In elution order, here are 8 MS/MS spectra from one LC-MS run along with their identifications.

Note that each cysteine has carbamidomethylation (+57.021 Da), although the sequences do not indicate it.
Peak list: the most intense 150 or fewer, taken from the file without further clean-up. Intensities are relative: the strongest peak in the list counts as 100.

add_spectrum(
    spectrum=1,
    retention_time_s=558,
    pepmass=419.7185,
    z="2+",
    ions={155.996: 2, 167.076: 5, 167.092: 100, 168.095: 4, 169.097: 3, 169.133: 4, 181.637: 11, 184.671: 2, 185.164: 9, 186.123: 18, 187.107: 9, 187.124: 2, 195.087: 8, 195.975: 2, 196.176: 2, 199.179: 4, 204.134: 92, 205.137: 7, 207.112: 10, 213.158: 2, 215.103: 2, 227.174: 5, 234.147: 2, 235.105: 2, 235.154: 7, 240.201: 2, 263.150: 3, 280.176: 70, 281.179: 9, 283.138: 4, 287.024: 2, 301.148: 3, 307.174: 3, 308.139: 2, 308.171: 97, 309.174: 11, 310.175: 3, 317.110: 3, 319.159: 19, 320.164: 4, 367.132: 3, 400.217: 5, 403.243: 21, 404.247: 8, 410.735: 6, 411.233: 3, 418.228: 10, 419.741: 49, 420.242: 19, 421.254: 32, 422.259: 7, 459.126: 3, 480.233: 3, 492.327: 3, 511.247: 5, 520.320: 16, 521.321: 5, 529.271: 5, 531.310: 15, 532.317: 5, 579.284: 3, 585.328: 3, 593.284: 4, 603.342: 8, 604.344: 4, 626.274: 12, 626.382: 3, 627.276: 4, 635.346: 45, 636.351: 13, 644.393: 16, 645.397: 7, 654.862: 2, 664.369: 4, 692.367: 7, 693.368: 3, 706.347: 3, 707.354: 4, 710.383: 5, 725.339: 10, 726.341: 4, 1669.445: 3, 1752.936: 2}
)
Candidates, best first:
* IVDSNYK (0.90)
Monoisotopic mass: 837.4232 Da
Intensity explained: 5%
Cleavages seen: 3 of 6
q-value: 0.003
Neutral mass: 837.422 Da
Labelled peaks: y(4) 511.247; y(5) 626.274; y(6) 725.339; b(2) 213.158; a(2) 185.164; y(5) isotope 627.276; y(6) isotope 726.341

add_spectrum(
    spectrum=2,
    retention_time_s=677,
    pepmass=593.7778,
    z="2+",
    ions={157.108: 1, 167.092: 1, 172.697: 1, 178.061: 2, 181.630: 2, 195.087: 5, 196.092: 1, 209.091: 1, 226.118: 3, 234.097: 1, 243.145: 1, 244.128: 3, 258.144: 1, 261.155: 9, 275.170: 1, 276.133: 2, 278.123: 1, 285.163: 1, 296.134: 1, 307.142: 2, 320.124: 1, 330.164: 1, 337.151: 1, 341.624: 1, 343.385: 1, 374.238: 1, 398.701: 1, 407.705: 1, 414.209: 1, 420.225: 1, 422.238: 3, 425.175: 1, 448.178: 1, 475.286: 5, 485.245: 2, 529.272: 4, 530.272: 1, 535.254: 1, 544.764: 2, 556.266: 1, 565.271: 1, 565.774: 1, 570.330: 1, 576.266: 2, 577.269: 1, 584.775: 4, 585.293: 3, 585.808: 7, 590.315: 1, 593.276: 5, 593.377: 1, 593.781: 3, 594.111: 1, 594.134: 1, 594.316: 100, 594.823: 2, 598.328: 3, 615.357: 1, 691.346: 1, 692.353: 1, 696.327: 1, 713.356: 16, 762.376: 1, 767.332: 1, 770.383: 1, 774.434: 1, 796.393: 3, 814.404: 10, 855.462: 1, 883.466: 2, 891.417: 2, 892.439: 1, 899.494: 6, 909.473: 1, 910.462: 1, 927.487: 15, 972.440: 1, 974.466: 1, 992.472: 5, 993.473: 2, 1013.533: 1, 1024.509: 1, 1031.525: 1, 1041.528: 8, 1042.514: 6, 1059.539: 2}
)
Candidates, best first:
* GHTEAGVDLCK (0.99)
Monoisotopic mass: 1185.5448 Da
Intensity explained: 13%
Cleavages seen: 8 of 10
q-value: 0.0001
Neutral mass: 1185.541 Da
Labelled peaks: y(2) 307.142; y(3) 420.225; y(4) 535.254; y(6) 691.346; y(7) 762.376; y(8) 891.417; y(9) 992.472; y(10) 2+ 565.271; b(2) 195.087; b(3) 296.134; b(4) 425.175; b(8) 767.332; y(9)-H2O 974.466; y(10)-H2O 2+ 556.266; b(3)-H2O 278.123; a(2) 167.092; prec-H2O 2+ 584.775; prec 2+ 593.781; b(2) isotope 196.092; y(10) 2+ isotope 565.774; y(6) isotope 692.353; y(9) isotope 993.473
Likely also present: RQEAIDTLNK [z=2] - y(2) 261.155; y(3) 374.238; b(3) 414.209; y(4) 475.286; b(4) 485.245; y(5) 590.315; b(5) 598.328; b(6) 713.356; y(7) 774.434; b(7) 814.404; b(8) 927.487; y(9) 1031.525; b(9) 1041.528

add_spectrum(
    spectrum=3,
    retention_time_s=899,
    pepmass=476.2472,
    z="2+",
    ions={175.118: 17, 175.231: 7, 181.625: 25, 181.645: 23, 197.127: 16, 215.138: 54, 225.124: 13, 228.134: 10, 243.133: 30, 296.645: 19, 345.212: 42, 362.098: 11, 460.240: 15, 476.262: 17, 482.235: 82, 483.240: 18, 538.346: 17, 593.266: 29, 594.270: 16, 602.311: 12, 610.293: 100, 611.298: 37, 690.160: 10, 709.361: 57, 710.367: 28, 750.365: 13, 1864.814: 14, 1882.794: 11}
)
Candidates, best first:
* ELVQGSYR (0.99)
Monoisotopic mass: 950.4821 Da
Intensity explained: 69%
Cleavages seen: 4 of 7
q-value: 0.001
Neutral mass: 950.480 Da
Labelled peaks: y(1) 175.118; y(4) 482.235; y(5) 610.293; y(6) 709.361; b(2) 243.133; y(5)-NH3 593.266; y(5)-H2O 2+ 296.645; b(2)-H2O 225.124; a(2) 215.138; int. VQ 228.134; y(4) isotope 483.240; y(5)-NH3 isotope 594.270; y(5) isotope 611.298; y(6) isotope 710.367

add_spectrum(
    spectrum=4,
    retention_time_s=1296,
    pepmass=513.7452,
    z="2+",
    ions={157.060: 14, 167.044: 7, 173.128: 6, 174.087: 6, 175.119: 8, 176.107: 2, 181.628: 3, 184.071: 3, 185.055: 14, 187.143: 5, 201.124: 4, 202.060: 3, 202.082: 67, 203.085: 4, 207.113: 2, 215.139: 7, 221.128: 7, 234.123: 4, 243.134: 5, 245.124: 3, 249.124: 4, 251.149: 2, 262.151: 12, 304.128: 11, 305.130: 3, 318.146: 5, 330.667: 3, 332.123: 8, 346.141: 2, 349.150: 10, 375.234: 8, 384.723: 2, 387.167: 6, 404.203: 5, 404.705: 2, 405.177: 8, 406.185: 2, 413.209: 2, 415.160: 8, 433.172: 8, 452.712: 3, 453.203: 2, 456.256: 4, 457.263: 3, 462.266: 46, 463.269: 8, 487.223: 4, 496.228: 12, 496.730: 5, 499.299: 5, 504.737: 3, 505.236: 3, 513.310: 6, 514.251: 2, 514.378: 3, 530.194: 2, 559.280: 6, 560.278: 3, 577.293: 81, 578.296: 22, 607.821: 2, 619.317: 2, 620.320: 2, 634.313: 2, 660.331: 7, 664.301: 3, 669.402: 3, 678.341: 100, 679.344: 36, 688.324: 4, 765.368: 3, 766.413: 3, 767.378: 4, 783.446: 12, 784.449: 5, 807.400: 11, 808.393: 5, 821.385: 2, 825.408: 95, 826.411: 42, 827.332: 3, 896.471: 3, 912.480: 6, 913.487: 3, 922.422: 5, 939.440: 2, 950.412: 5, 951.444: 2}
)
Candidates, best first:
* SNFTDSLSR (0.99)
Monoisotopic mass: 1025.4778 Da
Intensity explained: 74%
Cleavages seen: 7 of 8
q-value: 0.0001
Neutral mass: 1025.476 Da
Labelled peaks: y(1) 175.119; y(2) 262.151; y(3) 375.234; y(4) 462.266; y(5) 577.293; y(6) 678.341; y(7) 825.408; y(7) 2+ 413.209; b(2) 202.082; b(3) 349.150; y(2)-NH3 245.124; y(5)-H2O 559.280; y(6)-H2O 660.331; y(6)-H2O 2+ 330.667; y(7)-H2O 807.400; y(7)-H2O 2+ 404.203; y(8)-NH3 922.422; b(2)-H2O 184.071; b(2)-NH3 185.055; b(3)-NH3 332.123; b(4)-NH3 433.172; a(2) 174.087; prec-H2O 2+ 504.737; prec-NH3 2+ 505.236; int. SL-CO 173.128; int. SL 201.124; int. FT-CO 221.128; int. FT 249.124; b(2) isotope 203.085; y(7)-H2O 2+ isotope 404.705; y(4) isotope 463.269; y(5)-H2O isotope 560.278; y(5) isotope 578.296; y(6) isotope 679.344; y(7) isotope 826.411

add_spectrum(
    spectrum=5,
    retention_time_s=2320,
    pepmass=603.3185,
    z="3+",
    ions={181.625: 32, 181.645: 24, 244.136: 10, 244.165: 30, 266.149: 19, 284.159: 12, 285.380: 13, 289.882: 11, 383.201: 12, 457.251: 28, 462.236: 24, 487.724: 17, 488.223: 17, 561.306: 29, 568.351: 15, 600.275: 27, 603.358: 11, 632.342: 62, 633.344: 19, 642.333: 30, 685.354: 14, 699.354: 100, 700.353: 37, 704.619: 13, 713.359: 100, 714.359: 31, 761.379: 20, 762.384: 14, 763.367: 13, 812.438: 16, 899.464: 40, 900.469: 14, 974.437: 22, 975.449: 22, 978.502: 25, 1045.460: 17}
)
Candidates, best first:
* GHIEYLPVSLGGQGPQR (0.90)
Monoisotopic mass: 1806.9377 Da
Intensity explained: 52%
Cleavages seen: 7 of 16
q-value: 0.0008
Neutral mass: 1806.934 Da
Labelled peaks: y(4) 457.251; y(6) 642.333; y(7) 699.354; y(8) 812.438; y(9) 899.464; b(5) 600.275; b(6) 713.359; y(3)-NH3 383.201; b(9)-H2O 978.502; int. PVS-H2O 266.149; int. PVS 284.159; y(7) isotope 700.353; b(6) isotope 714.359; y(9) isotope 900.469

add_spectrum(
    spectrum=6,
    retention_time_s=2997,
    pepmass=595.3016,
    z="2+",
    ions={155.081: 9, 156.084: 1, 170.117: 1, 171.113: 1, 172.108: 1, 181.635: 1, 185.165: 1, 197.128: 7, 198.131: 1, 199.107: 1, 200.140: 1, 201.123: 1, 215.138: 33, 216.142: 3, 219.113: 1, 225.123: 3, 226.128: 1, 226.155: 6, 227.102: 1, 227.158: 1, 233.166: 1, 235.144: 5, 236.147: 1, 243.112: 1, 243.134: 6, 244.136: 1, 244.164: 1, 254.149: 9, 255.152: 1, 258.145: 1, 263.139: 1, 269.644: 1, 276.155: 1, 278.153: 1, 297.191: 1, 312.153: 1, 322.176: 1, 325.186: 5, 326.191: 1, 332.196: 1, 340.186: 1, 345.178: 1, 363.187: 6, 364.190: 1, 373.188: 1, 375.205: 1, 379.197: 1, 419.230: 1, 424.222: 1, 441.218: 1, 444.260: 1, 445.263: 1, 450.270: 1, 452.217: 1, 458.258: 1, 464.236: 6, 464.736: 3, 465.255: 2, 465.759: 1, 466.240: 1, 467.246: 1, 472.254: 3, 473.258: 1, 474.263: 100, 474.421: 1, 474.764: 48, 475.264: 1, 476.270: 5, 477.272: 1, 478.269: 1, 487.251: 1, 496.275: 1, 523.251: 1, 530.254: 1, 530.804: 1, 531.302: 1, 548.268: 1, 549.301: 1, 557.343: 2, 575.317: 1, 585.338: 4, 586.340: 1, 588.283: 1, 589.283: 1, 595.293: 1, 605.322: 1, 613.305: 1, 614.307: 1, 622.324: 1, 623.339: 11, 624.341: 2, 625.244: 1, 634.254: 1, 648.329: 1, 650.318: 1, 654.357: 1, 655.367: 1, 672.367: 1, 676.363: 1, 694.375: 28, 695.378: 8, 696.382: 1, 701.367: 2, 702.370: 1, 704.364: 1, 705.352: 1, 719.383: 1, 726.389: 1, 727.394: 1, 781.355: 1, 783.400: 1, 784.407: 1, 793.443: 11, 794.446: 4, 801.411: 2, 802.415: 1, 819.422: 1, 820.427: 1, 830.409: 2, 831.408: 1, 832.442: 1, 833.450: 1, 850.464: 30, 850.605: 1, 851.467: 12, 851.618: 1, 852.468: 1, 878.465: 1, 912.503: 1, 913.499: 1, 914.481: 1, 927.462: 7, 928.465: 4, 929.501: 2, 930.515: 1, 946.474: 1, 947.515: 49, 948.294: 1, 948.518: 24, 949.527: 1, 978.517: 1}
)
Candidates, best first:
* YVPEIFYMK (0.90)
Monoisotopic mass: 1188.5889 Da
Intensity explained: 7%
Cleavages seen: 6 of 8
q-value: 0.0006
Neutral mass: 1188.589 Da
Labelled peaks: y(2) 278.153; y(3) 441.218; y(4) 588.283; y(5) 701.367; y(6) 830.409; y(7) 927.462; y(7) 2+ 464.236; b(2) 263.139; a(2) 235.144; a(3) 332.196; a(2) isotope 236.147; y(7) 2+ isotope 464.736; y(4) isotope 589.283; y(5) isotope 702.370; y(6) isotope 831.408; y(7) isotope 928.465

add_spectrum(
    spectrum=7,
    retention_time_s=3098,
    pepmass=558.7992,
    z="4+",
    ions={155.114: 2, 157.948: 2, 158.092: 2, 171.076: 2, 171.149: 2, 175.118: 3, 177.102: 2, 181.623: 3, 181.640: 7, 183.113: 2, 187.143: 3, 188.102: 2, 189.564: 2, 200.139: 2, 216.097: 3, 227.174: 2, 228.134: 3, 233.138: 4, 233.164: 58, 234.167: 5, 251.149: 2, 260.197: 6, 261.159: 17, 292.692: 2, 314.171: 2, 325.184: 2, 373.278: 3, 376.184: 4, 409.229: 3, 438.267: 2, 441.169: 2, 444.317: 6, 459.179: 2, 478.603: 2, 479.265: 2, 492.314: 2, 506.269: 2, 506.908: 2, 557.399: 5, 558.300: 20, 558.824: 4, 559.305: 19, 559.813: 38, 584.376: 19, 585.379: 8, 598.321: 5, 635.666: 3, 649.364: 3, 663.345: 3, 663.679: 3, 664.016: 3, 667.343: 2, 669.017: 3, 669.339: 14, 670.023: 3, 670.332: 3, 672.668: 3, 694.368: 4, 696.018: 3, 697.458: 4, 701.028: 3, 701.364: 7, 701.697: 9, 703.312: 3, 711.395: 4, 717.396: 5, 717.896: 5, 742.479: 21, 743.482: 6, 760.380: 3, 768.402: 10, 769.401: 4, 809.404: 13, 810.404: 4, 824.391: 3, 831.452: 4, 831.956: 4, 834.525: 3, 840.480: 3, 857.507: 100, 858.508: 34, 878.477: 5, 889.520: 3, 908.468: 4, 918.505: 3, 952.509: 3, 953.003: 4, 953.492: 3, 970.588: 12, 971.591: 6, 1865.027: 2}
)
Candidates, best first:
* INTNQDIHLDSFHLPLNLK (0.90)
Monoisotopic mass: 2231.1699 Da
Intensity explained: 13%
Cleavages seen: 9 of 18
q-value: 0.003
Neutral mass: 2231.168 Da
Labelled peaks: y(2) 260.197; y(5) 584.376; y(5) 2+ 292.692; y(6) 697.458; y(7) 834.525; y(12) 2+ 717.396; y(12) 3+ 478.603; y(14) 2+ 831.452; y(16) 2+ 952.509; y(17) 3+ 669.017; b(2) 228.134; b(18) 3+ 696.018; a(2) 200.139; y(5) isotope 585.379; y(12) 2+ isotope 717.896; y(14) 2+ isotope 831.956; y(16) 2+ isotope 953.003

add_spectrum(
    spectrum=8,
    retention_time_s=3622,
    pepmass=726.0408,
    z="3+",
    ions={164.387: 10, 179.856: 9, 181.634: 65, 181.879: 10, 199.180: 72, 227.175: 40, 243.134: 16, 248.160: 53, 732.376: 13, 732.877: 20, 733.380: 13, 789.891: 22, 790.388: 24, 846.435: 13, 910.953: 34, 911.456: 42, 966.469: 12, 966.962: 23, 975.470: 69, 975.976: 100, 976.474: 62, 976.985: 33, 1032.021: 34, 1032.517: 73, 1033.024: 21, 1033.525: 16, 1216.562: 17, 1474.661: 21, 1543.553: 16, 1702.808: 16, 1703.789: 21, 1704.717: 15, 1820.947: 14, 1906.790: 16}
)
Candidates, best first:
* ILEELDFVRNELNDIDTK (0.90)
Monoisotopic mass: 2175.1059 Da
Intensity explained: 75%
Cleavages seen: 7 of 17
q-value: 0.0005
Neutral mass: 2175.101 Da
Labelled peaks: y(2) 248.160; y(12) 2+ 732.376; y(13) 2+ 789.891; y(14) 2+ 846.435; y(15) 2+ 910.953; y(16) 2+ 975.470; y(17) 2+ 1032.021; b(2) 227.175; y(16)-H2O 2+ 966.469; y(16)-NH3 2+ 966.962; a(2) 199.180; int. LE 243.134; y(12) 2+ isotope 732.877; y(12) 2+ 2nd isotope 733.380; y(13) 2+ isotope 790.388; y(15) 2+ isotope 911.456; y(16) 2+ isotope 975.976; y(16) 2+ 2nd isotope 976.474; y(17) 2+ isotope 1032.517; y(17) 2+ 2nd isotope 1033.024; y(17) 2+ 3rd isotope 1033.525

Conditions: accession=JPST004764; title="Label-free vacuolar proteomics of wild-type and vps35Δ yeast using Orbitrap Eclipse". Sample origin: Saccharomyces cerevisiae. The study asks which proteins, especially retromer cargoes, accumulate in the vacuole when the retromer subunit Vps35 is missing. Vacuoles were isolated from wild-type and vps35 deletion budding yeast grown to stationary phase and compared by label-free proteomics. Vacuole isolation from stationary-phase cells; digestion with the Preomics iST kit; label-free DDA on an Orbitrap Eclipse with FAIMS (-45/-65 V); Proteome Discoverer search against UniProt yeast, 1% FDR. The sample: strain: BY4741; material: isolated vacuoles; genotype: vps35 deletion; time: stationary phase. Digest: trypsin. Acquired on Orbitrap Eclipse with HCD.